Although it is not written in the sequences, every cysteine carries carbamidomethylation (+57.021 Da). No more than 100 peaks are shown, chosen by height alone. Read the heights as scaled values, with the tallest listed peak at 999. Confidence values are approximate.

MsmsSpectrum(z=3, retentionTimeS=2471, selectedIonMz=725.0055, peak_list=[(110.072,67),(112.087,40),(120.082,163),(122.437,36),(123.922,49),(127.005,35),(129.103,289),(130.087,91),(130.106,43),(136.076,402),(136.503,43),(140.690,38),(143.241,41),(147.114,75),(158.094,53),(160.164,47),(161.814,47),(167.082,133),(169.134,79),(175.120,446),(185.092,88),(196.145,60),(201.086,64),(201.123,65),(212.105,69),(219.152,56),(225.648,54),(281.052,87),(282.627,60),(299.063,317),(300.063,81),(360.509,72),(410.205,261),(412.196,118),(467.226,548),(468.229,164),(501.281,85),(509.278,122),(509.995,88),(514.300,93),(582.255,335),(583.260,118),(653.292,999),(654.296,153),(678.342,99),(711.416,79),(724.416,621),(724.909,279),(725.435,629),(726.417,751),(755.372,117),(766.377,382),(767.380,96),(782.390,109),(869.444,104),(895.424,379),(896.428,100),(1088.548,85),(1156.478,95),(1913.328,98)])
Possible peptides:
#1 KDAQQTTLM[Oxidation]NMEIADYER	0.45
#2 KDAQQTTLMNM[Oxidation]EIADYER	0.45
The peaks do not settle the modification site.
Fragment matches for the first candidate: 653.292: y5+ | 467.226: y3+ | 175.120: y1+ | 136.076: imm. Y | 766.377: y6+ | 895.424: y7+ | 582.255: y4+ | 468.229: y3+ isotope | 654.296: y5+ isotope | 583.260: y4+ isotope | 755.372: b7-H2O+ | 869.444: b8-NH3+ | 896.428: y7+ isotope | 767.380: y6+ isotope | 282.627: y4-H2O++ | 158.094: y1-NH3+ | 112.087: imm. R-NH3

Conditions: Origin (species): Homo sapiens. Proteins were subjected to digestion with trypsin. The peptide ions were fragmented by HCD.